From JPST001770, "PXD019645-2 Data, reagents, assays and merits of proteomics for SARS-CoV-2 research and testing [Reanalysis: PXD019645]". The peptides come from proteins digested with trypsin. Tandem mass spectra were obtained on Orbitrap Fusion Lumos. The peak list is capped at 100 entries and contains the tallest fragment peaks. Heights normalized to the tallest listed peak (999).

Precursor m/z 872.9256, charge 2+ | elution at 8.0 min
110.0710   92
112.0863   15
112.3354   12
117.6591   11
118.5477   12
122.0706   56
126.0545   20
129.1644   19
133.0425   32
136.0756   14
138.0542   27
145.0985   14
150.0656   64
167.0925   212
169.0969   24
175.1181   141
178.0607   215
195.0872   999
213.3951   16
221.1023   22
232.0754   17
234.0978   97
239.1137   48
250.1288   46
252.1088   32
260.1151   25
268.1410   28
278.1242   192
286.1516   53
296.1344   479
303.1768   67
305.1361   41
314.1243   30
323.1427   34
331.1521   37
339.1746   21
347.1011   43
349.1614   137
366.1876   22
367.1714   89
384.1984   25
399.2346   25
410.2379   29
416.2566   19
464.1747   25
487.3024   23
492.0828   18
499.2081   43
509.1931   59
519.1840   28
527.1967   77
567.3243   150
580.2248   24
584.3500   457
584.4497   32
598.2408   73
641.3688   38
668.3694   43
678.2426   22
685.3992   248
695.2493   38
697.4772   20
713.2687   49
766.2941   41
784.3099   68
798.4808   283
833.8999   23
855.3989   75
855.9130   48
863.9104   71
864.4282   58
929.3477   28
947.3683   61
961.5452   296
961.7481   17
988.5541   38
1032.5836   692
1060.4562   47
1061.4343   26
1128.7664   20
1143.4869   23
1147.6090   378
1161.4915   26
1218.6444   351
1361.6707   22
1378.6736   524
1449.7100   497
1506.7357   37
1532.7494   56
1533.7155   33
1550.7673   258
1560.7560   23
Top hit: GHTAC(+57.02)ADAYLTPAIQR
Certainty: 0.99
Chemical formula: C74H117N23O24S; Precursor error: +0.2 ppm; Backbone bonds with an ion: 14 of 15; Order taken from the database: G1-H2
Labelled peaks:
- 175.12: y1 +R
- 303.18: y2 +Q
- 416.26: y3 +I
- 487.30: y4 +A
- 584.35: y5 +P
- 685.40: y6 +T
- 798.48: y7 +L
- 961.55: y8 +Y
- 1032.58: y9 +A
- 1147.61: y10 +D
- 1218.64: y11 +A
- 1378.67: y12 +C(+57.02)
- 1449.71: y13 +A
- 1550.77: y14 +T
- 195.09: b2 +GH
- 296.13: b3 +T
- 367.17: b4 +A
- 527.20: b5 +C(+57.02)
- 598.24: b6 +A
- 713.27: b7 +D
- 784.31: b8 +A
- 947.37: b9 +Y
- 1060.46: b10 +L
- 1161.49: b11 +T
- 286.15: y2-NH3
- 399.23: y3-NH3
- 567.32: y5-NH3
- 668.37: y6-NH3
- 1532.75: y14-H2O
- 1533.72: y14-NH3
- 278.12: b3-H2O
- 349.16: b4-H2O
- 509.19: b5-H2O
- 580.22: b6-H2O
- 695.25: b7-H2O
- 766.29: b8-H2O
- 929.35: b9-H2O
- 1143.49: b11-H2O
- 167.09: a2
- 268.14: a3
- 339.17: a4
- 499.21: a5
- 863.91: parent-H2O(2+)
- 169.10: int(PA)
- 221.10: int(HT-H2O)
- 232.08: int(AC(+57.02))
- 239.11: int(HT)
- 347.10: int(C(+57.02)AD)
- 410.24: int(PAIQ)
- 110.07: H immonium
- 112.09: R-NH3 immonium
- 133.04: C(cam) immonium
- 136.08: Y immonium